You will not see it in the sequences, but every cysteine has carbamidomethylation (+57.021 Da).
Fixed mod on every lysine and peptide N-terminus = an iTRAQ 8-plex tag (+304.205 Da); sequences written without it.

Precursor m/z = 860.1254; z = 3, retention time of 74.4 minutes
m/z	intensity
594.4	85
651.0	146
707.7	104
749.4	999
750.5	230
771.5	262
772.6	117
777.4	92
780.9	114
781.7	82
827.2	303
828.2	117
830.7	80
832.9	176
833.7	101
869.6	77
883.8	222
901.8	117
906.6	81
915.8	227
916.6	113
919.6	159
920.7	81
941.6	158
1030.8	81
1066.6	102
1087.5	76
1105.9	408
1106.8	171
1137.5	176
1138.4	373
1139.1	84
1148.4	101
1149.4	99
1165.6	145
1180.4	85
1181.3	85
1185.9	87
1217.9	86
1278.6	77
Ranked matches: no confident match

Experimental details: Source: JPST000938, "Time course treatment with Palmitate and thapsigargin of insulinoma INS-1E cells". This one is from Rattus rattus. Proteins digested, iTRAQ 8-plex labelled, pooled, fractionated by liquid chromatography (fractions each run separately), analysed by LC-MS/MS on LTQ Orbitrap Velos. Sample details: material: INS-1E insulinoma cells; strain: INS-1E. Protease used: trypsin. Instrument = LTQ Orbitrap Velos; fragmentation = CID. Fragment m/z values are accurate only to about 0.5.